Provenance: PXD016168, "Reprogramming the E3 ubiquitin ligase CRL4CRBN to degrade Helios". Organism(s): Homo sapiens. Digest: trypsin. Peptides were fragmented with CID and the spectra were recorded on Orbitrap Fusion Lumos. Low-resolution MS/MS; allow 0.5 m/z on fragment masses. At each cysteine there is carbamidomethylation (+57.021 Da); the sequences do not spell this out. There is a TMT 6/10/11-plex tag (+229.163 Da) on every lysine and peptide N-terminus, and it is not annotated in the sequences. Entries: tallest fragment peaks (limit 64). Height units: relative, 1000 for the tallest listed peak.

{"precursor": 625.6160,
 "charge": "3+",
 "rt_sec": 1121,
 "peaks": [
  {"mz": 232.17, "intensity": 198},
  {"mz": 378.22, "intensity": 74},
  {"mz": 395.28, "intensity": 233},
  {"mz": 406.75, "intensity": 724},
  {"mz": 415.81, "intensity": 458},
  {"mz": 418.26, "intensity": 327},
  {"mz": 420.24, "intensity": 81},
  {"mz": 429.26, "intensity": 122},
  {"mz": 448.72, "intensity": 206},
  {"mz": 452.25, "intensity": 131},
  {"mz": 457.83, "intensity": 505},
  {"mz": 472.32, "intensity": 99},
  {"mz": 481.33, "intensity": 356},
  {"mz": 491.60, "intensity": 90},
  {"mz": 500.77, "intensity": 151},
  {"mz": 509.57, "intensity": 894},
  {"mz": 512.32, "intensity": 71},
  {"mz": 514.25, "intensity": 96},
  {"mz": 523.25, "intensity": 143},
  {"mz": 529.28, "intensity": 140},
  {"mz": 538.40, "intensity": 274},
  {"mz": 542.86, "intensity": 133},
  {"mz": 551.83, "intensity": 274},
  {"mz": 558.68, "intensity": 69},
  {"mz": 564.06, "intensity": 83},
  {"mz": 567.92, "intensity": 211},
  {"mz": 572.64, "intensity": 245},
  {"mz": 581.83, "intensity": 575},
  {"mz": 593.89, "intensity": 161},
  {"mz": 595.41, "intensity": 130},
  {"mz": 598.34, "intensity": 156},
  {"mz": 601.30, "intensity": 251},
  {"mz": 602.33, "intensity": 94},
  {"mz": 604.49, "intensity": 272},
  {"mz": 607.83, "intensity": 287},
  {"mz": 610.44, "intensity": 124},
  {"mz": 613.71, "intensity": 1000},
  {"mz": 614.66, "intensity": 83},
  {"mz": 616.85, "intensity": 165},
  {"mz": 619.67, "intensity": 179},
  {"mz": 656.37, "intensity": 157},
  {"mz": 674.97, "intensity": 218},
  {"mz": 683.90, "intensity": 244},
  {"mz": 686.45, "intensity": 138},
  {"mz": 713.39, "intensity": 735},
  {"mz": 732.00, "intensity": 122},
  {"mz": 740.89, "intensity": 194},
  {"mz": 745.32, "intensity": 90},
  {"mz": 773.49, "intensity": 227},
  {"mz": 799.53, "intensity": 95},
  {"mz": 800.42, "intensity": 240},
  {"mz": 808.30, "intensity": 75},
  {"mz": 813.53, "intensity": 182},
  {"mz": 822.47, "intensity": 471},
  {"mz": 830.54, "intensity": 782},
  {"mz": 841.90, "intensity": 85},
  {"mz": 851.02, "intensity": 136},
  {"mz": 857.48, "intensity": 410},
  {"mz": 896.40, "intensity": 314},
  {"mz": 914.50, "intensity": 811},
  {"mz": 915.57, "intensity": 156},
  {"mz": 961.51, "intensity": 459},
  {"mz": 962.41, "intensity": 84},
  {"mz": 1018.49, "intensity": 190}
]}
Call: STPGGGSGMGGSGM[Oxidation]GGYGR [99%]
Mods: oxidation on M14 | Molecular formula: C71[13C]4H120N23[15N]O28S2 | Calculated monoisotopic mass: 1873.8250 Da | Cleavages seen: 14 of 18 | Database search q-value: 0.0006 | From protein: Heterogeneous nuclear ribonucleoprotein H3 (HNRNPH3, P31942) | Location: 269-287 | Species: Homo sapiens | Order not fixed by the main ion series: S1-T2, P3-G6
Peaks accounted for:
| m/z | ion |
|---|---|
| 914.50 | y(10) |
| 830.54 | b(8) |
| 713.39 | y(7) |
| 581.83 | b(12)^2 |
| 457.83 | y(10)^2 |
| 822.47 | b(17)^2 |
| 961.51 | b(9) |
| 857.48 | y(9) |
| 481.33 | b(9)^2 |
| 418.26 | b(2) |
| 551.83 | y(12)^2 |
| 538.40 | b(11)^2 |
| 683.90 | b(14)^2 |
| 800.42 | y(8) |
| 395.28 | y(3) |
| 773.49 | b(7) |
| 674.97 | b(14)-H2O^2 |
| 232.17 | y(2) |
| 740.89 | b(16)^2 |
| 1018.49 | b(10) |
| 813.53 | b(17)-H2O^2 or b(8)-NH3 |
| 656.37 | y(6) |
| 915.57 | y(10) M+1 |
| 523.25 | y(11)^2 |
| 686.45 | b(6) |
| 851.02 | b(18)^2 |
| 452.25 | y(4) |
| 595.41 | y(13)^2 |
| 610.44 | b(13)^2 |
| 732.00 | b(16)-H2O^2 |
| 429.26 | y(9)^2 |
| 472.32 | b(9)-H2O^2 |
| 841.90 | b(18)-H2O^2 |
| 962.41 | b(9) M+1 |
| 378.22 | y(3)-NH3 |